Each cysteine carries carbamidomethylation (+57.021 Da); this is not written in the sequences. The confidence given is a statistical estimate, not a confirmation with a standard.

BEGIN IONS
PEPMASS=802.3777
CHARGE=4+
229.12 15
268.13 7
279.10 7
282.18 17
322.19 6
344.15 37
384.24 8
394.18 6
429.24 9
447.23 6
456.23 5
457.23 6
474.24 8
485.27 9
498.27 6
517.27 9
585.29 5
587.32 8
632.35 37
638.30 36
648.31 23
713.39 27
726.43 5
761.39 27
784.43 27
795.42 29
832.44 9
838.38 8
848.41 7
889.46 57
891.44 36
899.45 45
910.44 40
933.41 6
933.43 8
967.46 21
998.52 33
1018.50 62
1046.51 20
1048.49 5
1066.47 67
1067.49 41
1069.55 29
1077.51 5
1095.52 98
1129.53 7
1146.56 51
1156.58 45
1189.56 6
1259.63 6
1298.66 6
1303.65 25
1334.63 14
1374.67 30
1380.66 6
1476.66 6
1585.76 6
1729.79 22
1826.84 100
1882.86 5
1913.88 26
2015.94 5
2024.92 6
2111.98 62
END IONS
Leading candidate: RVQTFYDGQPTSPPGVCHIPMAEPFCSK (99%)
Chemical formula: C141H212N38O42S3 | Theoretical neutral mass: 3205.4783 Da | Precursor mass error: +1.0 ppm | Bonds covered: 14 of 27 | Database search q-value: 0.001 | Organism: Danio rerio | Neutral mass: 3205.482 Da | Residues whose order the peaks leave open: R1-Q3, T4-F5, P10-T11, P14-V16, C17-I19, P20-M21, A22-E23, P24-F25, C26-K28
Marked peaks:
- 394.18: y3
- 638.30: y5
- 838.38: y7
- 1066.47: y9
- 1476.66: y12
- 1729.79: y15
- 1826.84: y16
- 1913.88: y17
- 2111.98: y19
- 384.24: b3
- 632.35: b5
- 795.42: b6
- 910.44: b7
- 967.46: b8
- 1095.52: b9
- 1380.66: b12
- 1077.51: b9-H2O
- 279.10: internal-YD

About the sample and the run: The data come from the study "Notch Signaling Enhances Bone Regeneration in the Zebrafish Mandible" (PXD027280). Sample species: Danio rerio. Homogenized mandible tissue protein (200 µg) digested by FASP with LysC and trypsin, C18 desalted; nanoUPLC 180 min reversed-phase gradient on Q Exactive HF, positive ESI, Top15 data-dependent HCD. Conditions of this sample: material: regenerating mandible tissue. Protein digestion was performed with trypsin. Acquisition was done on Q Exactive HF. Peaks come from MaxQuant's processed lists, in which most multiply charged fragments are given as 1+.